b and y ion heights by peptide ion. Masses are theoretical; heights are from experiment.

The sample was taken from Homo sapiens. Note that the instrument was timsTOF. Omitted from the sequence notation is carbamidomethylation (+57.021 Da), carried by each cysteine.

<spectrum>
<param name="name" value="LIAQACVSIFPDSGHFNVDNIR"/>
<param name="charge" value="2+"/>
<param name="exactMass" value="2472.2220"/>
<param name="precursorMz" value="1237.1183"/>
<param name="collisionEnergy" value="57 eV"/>
<mass>1596.784 1517.713 1370.645 1315.672 1158.565 1103.592 1071.533 1014.512 877.453 843.439 756.407 730.384 657.339 616.341 517.273 497.308 426.271 402.246</mass>
<RelativeIntensity>0.184 0.653 0.582 0.541 0.735 0.531 0.827 0.418 0.245 0.571 0.602 0.428 1.000 0.745 0.857 0.969 0.643 0.847</RelativeIntensity>
<assignment>"b15" "y13" "y12" "b12" "y10" "b10" "y9" "y8" "y7" "b8" "b7" "y6" "b6" "y5" "y4" "b5" "b4" "y3"</assignment>
</spectrum>

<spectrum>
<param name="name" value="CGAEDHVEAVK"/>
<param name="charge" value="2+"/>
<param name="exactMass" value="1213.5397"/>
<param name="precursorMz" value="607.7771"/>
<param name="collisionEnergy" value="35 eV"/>
<mass>1054.516 997.495 969.373 898.336 797.415 769.293 670.225 533.166 446.261 317.218 289.096 246.181</mass>
<RelativeIntensity>0.619 0.076 0.491 0.263 0.237 0.331 0.712 0.644 0.322 0.576 1.000 0.542</RelativeIntensity>
<assignment>"y10" "y9" "b9" "b8" "y7" "b7" "b6" "b5" "y4" "y3" "b3" "y2"</assignment>
</spectrum>

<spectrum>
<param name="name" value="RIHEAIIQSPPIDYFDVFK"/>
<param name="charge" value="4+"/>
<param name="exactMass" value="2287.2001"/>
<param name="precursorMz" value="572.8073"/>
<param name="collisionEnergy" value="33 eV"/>
<mass>1143.572 1048.590 1046.519 933.435 833.499 720.415 620.816 607.331 536.294 524.799 393.250 294.181</mass>
<RelativeIntensity>0.509 1.000 0.107 0.562 0.205 0.464 0.714 0.964 0.661 0.706 0.500 0.732</RelativeIntensity>
<assignment>"y9" "b9" "y8" "y7" "b7" "b6" "y10++" "b5" "b4" "b9++" "y3" "y2"</assignment>
</spectrum>